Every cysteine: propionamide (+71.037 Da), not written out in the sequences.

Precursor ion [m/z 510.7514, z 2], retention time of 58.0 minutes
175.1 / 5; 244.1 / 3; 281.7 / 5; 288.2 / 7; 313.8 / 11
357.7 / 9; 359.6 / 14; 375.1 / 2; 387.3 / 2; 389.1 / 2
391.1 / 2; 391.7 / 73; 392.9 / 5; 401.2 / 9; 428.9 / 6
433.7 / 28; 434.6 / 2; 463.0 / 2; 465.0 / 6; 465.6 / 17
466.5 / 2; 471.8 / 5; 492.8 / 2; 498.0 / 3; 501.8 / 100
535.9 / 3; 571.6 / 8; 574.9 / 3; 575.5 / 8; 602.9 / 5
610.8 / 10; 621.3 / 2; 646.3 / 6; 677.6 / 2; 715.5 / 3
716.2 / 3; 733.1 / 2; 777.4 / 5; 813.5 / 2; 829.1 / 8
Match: QDMACLIR
Certainty: confident, 99%
Mods: only the fixed ones; Precursor error: -1.0 ppm; Intensity explained: 38%; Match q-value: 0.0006; Measured neutral mass: 1019.488 Da; Order taken from the database: Q1-D2
Peak annotations:
175.1 / 5 y1; 244.1 / 3 b2; 281.7 / 5 ?; 288.2 / 7 y2; 313.8 / 11 ?
357.7 / 9 ?; 359.6 / 14 ?; 375.1 / 2 ?; 387.3 / 2 ?; 389.1 / 2 ?
391.1 / 2 ?; 391.7 / 73 ?; 392.9 / 5 ?; 401.2 / 9 y3; 428.9 / 6 ?
433.7 / 28 ?; 434.6 / 2 ?; 463.0 / 2 ?; 465.0 / 6 ?; 465.6 / 17 ?
466.5 / 2 ?; 471.8 / 5 ?; 492.8 / 2 ?; 498.0 / 3 ?; 501.8 / 100 parent-H2O++
535.9 / 3 ?; 571.6 / 8 ?; 574.9 / 3 ?; 575.5 / 8 y4; 602.9 / 5 ?
610.8 / 10 ?; 621.3 / 2 ?; 646.3 / 6 y5; 677.6 / 2 ?; 715.5 / 3 b6-H2O
716.2 / 3 b6-NH3; 733.1 / 2 ?; 777.4 / 5 y6; 813.5 / 2 ?; 829.1 / 8 ?

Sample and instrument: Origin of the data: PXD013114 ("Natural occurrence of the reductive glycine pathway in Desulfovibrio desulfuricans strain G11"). Derived from Desulfovibrio falkowii. Experimental condition: strain: G11 (DSM 7057); material: cells; medium: heterotrophic (acetate/H2/CO2/sulphate); time: late exponential phase. The digest was prepared with trypsin. The instrument was LTQ Orbitrap, and the fragmentation method was CID. Expect fragment mass errors of up to 0.5 m/z.